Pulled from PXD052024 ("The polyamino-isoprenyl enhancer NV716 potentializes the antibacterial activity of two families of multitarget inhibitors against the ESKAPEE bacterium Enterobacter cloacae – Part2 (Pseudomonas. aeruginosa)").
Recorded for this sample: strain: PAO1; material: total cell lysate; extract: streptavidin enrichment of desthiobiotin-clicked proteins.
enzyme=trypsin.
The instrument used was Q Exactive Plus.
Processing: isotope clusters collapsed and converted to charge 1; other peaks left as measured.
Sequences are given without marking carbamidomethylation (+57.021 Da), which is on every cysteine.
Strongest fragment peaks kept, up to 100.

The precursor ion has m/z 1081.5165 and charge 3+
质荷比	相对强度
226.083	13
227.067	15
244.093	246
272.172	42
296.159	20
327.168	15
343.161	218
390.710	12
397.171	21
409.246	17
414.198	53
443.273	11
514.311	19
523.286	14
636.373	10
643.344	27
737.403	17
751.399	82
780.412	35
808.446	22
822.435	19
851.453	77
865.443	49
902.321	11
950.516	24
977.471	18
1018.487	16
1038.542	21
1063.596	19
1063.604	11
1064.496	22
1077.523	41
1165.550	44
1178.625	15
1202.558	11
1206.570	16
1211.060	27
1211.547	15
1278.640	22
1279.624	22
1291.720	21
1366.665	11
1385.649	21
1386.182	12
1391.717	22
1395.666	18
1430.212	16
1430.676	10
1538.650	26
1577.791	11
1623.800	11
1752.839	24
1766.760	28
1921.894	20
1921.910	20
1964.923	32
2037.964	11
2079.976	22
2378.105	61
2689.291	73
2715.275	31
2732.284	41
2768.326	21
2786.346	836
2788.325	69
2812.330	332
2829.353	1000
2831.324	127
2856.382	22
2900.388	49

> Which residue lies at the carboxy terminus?
That is arginine (R).

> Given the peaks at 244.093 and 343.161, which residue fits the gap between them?
Observed 99.068, residue mass 99.068, matched to valine (V).

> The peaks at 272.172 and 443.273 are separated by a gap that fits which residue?
The gap equals 171.101 and corresponds to lysine (K) with carbamylation, which has a residue mass of 171.101.

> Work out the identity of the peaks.
y2 +PR	272.172
y3 +K[Carbamyl]	443.273
y4 +A	514.311
y6 +HE	780.412
y6^2	390.710
y7 +A	851.453
y8 +V	950.516
y9 +L	1063.604
y10 +D	1178.625
y11 +L	1291.720
y14 +GCD	1623.800
y15 +E	1752.839
y17 +PD	1964.923
y21^2	1211.060
y24 +PTI	2732.284
y24^2	1366.665
y25 +P	2829.353
y26 +A	2900.388
b2 +DQ	244.093
b3 +V	343.161
b4 +A	414.198
b8	822.435
b12	1278.640
y21-NH3^2	1202.558
y24-NH3	2715.275
y25-NH3	2812.330
b2-H2O	226.083
b2-NH3	227.067
b4-NH3	397.171
PPT internal	296.159
PPTI internal	409.246
PPTIN internal	523.286
PPTINL internal	636.373

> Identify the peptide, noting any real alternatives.
  DQVAPPTINLDNPDEGCDLDLVAHEAK[Carbamyl]PR | 0.90

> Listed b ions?
b2, b3, b4, b8 and b12.